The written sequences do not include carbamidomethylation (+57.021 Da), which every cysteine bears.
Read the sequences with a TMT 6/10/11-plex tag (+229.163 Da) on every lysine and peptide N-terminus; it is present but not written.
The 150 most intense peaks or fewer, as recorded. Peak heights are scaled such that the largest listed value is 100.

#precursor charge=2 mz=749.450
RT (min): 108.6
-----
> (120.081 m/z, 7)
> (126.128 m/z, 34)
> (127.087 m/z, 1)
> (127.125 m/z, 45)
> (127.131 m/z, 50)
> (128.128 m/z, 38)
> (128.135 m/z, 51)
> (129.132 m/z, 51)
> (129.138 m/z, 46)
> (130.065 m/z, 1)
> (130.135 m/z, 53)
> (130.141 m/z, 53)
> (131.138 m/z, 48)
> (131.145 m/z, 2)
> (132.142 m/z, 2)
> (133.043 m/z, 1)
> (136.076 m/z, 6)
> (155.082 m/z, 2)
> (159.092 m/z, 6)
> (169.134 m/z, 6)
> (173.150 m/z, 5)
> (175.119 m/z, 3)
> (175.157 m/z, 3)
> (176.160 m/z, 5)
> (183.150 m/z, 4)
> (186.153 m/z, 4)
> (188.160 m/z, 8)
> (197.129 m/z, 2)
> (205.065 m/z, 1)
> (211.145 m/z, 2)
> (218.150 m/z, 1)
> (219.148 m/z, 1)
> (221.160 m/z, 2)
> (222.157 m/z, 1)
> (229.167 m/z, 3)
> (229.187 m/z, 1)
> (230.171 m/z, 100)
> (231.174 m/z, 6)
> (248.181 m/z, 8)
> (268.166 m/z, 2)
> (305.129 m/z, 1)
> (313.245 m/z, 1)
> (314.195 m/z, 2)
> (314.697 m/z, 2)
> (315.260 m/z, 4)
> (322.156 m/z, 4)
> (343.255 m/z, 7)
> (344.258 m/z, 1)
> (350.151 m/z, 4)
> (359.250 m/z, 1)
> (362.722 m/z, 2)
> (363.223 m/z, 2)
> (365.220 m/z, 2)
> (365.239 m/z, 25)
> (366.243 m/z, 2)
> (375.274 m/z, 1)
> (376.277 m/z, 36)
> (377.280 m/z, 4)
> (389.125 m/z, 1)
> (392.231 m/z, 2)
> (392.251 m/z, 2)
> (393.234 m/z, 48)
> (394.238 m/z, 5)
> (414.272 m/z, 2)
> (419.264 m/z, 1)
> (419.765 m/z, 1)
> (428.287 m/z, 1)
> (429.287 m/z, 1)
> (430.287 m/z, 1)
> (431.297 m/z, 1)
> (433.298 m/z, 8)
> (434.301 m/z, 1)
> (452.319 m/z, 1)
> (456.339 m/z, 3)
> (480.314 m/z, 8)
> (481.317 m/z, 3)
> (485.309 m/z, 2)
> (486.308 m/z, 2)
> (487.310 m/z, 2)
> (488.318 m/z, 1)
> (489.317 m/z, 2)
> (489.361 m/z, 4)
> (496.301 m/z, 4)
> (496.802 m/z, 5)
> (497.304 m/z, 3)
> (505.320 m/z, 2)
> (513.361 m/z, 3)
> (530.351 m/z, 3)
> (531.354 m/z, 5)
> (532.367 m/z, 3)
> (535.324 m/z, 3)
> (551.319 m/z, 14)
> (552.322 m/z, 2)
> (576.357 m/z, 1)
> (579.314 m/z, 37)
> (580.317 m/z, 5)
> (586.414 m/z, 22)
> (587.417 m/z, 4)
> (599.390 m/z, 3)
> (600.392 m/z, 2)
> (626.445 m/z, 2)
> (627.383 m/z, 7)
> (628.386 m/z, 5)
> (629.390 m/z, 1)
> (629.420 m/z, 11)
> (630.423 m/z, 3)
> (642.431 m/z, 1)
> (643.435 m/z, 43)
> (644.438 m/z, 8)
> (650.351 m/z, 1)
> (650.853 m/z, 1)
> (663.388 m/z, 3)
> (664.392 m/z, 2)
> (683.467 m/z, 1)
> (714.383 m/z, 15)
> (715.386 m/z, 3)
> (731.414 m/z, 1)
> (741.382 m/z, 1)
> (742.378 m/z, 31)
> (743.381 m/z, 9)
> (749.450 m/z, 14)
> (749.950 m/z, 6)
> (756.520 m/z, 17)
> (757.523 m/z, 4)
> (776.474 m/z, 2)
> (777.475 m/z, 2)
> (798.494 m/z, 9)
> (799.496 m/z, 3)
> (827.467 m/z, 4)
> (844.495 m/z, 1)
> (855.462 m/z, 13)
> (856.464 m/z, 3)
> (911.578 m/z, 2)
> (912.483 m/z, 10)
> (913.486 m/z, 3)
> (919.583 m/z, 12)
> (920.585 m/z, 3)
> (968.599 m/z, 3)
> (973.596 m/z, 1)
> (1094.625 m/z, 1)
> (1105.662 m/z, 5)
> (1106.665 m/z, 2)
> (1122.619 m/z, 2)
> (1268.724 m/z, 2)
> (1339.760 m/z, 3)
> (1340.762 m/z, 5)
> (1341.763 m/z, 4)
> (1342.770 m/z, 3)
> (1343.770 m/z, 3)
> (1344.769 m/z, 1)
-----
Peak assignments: 376.277 y1, 489.361 y2, 586.414 y3, 643.435 y4, 756.520 y5, 919.583 y6, 1105.662 y7, 393.234 b1, 579.314 b2, 742.378 b3, 855.462 b4, 912.483 b5, 1122.619 b7, 359.250 y1-NH3, 365.239 a1, 551.319 a2, 714.383 a3, 827.467 a4, 1094.625 a7, 749.450 precursor^2, 127.087 GP-CO internal, 155.082 GP internal, 183.150 PL-CO internal, 211.145 PL internal, 268.166 LGP internal, 322.156 WY-CO internal, 350.151 WY internal, 136.076 Y immonium, 159.092 W immonium, 230.171 tag ion, 126.128 tag reporter, 127.125 tag reporter, 127.131 tag reporter, 128.128 tag reporter, 128.135 tag reporter, 129.132 tag reporter, 129.138 tag reporter, 130.135 tag reporter, 130.141 tag reporter, 131.138 tag reporter, 131.145 tag reporter, 132.142 tag reporter M+1, 231.174 tag ion M+1, 366.243 a1 M+1, 377.280 y1 M+1, 394.238 b1 M+1, 552.322 a2 M+1, 580.317 b2 M+1, 587.417 y3 M+1, 644.438 y4 M+1, 715.386 a3 M+1, 743.381 b3 M+1, 749.950 precursor^2 M+1, 757.523 y5 M+1, 856.464 b4 M+1, 913.486 b5 M+1, 920.585 y6 M+1, 1106.665 y7 M+1
Interpretation: YWYLGPLK
ID confidence: high
PTMs: only the fixed ones; Calculated monoisotopic mass: 1496.8797 Da; Share of listed intensity explained: 80%; Cleavages seen: 7 of 7; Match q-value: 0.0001

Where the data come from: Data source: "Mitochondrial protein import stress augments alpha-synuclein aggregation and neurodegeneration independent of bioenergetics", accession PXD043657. The sample analysed here came from Mus musculus. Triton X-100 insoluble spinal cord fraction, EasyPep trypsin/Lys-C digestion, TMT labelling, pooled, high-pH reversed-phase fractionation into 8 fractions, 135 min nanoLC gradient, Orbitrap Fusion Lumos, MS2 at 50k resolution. Recorded for this sample: material: spinal cord, Triton X-100 insoluble fraction; extract: 0.5% Triton X-100 insoluble fraction. Protease used: trypsin. The peptides were measured on Orbitrap Fusion Lumos.